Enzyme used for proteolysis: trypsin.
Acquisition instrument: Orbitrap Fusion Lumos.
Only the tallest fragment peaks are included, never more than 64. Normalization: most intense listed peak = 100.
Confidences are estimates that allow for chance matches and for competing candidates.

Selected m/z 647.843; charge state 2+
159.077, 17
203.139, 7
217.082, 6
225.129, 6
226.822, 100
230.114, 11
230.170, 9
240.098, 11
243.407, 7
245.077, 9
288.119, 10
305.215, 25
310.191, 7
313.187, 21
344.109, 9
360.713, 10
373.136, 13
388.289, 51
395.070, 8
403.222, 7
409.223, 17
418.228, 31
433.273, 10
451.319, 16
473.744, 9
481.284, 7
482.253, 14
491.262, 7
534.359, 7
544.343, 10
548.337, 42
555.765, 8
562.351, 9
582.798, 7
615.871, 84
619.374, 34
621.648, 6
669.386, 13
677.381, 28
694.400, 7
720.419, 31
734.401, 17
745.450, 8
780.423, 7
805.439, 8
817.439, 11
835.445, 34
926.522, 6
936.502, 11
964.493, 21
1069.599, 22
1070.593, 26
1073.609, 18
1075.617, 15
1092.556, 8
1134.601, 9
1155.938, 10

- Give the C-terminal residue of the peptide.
  Leucine or isoleucine, L/I.

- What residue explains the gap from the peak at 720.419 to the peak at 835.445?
  The gap comes to 115.026. The residue that fits is aspartate (D), residue mass 115.027.

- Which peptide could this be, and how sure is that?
    TGEK[TMTpro]DEQAL (confident)

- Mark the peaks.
  619.374 int GEK[TMTpro]; 835.445 b5; 720.419 b4; 418.228 b5++; 677.381 int EK[TMTpro]D; 305.215 whole tag; 964.493 b6; 313.187 y3-H2O; 159.077 b2; 409.223 b5-H2O++; 734.401 int GEK[TMTpro]D; 373.136 int DEQ; 817.439 b5-H2O; 936.502 a6; 288.119 b3; 360.713 b4++; 473.744 b6-H2O++; 1092.556 b7; 805.439 int K[TMTpro]DEQ; 203.139 y2

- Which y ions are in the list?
  y2.

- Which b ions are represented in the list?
  b2, b3, b4, b5, b6 and b7.